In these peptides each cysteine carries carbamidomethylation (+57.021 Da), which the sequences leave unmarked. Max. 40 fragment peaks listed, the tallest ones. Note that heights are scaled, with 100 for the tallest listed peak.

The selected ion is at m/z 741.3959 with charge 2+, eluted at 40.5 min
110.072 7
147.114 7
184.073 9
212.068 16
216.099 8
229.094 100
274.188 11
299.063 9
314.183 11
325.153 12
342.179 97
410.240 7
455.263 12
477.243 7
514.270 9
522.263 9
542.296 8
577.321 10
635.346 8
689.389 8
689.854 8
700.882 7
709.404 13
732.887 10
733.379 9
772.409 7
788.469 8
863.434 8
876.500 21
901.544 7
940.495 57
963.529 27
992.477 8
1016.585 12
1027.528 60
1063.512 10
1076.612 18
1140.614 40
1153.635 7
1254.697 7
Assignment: NNLLSPAHIM[+15.9949]VEK (confident, 99%)
Mods: oxidation on M10; Error: +4.3 ppm; Intensity explained: 76%; Bond coverage: 8 of 12; Source protein: RCC1 and BTB domain-containing protein 1 (RCBTB1, Q8NDN9); Location: 271-283; Precursor neutral mass: 1480.777 Da; Order taken from the database: P6-A7, M10-E12
Annotated peaks:
110.072 7 imm. H
147.114 7 y1
184.073 9 n/a
212.068 16 b2-NH3
216.099 8 n/a
229.094 100 b2
274.188 11 n/a
299.063 9 n/a
314.183 11 a3
325.153 12 b3-NH3
342.179 97 b3
410.240 7 n/a
455.263 12 b4
477.243 7 n/a
514.270 9 y9²⁺
522.263 9 y4
542.296 8 b5
577.321 10 n/a
635.346 8 y5
689.389 8 n/a
689.854 8 n/a
700.882 7 n/a
709.404 13 n/a
732.887 10 p-NH3²⁺
733.379 9 n/a
772.409 7 y6
788.469 8 n/a
863.434 8 n/a
876.500 21 y8-CH4SO
901.544 7 n/a
940.495 57 y8
963.529 27 y9-CH4SO
992.477 8 n/a
1016.585 12 n/a
1027.528 60 y9
1063.512 10 n/a
1076.612 18 y10-CH4SO
1140.614 40 y10
1153.635 7 n/a
1254.697 7 n/a

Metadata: Origin (species): Homo sapiens. Proteins were digested with trypsin. Which fragmentation method? HCD.